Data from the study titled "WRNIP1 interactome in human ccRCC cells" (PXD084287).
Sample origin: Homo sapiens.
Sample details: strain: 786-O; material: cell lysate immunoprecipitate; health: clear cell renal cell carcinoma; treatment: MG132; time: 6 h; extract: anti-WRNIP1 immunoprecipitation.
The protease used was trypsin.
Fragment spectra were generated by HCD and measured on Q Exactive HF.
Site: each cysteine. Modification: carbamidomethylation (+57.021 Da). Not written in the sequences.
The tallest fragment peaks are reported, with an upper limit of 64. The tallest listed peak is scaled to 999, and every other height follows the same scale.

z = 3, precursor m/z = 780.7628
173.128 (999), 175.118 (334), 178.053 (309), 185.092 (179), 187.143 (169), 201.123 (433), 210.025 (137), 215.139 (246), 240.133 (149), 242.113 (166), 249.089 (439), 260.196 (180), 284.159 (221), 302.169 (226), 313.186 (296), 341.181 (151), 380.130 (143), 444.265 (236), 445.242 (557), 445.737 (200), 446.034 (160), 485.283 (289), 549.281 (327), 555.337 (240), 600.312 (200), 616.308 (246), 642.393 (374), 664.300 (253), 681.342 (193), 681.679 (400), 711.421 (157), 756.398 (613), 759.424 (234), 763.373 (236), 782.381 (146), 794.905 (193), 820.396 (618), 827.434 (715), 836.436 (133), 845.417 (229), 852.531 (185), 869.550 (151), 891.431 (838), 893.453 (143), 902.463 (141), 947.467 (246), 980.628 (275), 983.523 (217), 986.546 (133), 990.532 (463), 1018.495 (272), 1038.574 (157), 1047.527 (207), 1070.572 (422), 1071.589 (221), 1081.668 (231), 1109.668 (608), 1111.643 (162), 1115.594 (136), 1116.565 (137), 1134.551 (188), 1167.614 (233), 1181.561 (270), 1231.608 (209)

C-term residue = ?
Arginine (R)

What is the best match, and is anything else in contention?
SLTLARPLKEPSGVAGVDGM[+15.9949]LGR - confident, 99%

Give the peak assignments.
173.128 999 a2
175.118 334 y1
178.053 309 ?
185.092 179 int. PS
187.143 169 int. LT-CO
201.123 433 b2
210.025 137 ?
215.139 246 int. LT
240.133 149 ?
242.113 166 int. PSG
249.089 439 ?
260.196 180 ?
284.159 221 b3-H2O
302.169 226 b3
313.186 296 b6-NH3^2
341.181 151 int. PSGV
380.130 143 ?
444.265 236 ?
445.242 557 ?
445.737 200 ?
446.034 160 ?
485.283 289 y5-CH4SO
549.281 327 y5
555.337 240 b10^2
600.312 200 y6-CH4SO
616.308 246 y13^2
642.393 374 b6
664.300 253 y6
681.342 193 ?
681.679 400 ?
711.421 157 ?
756.398 613 y8-CH4SO
759.424 234 prec-CH4SO^3
763.373 236 y7
782.381 146 ?
794.905 193 ?
820.396 618 y8
827.434 715 y9-CH4SO
836.436 133 ?
845.417 229 ?
852.531 185 b8
869.550 151 ?
891.431 838 y9
893.453 143 ?
902.463 141 ?
947.467 246 ?
980.628 275 b9
983.523 217 y11-CH4SO
986.546 133 ?
990.532 463 ?
1018.495 272 ?
1038.574 157 y21-CH4SO^2
1047.527 207 y11
1070.572 422 y21^2
1071.589 221 ?
1081.668 231 a10
1109.668 608 b10
1111.643 162 ?
1115.594 136 ?
1116.565 137 ?
1134.551 188 y12
1167.614 233 y13-CH4SO
1181.561 270 ?
1231.608 209 y13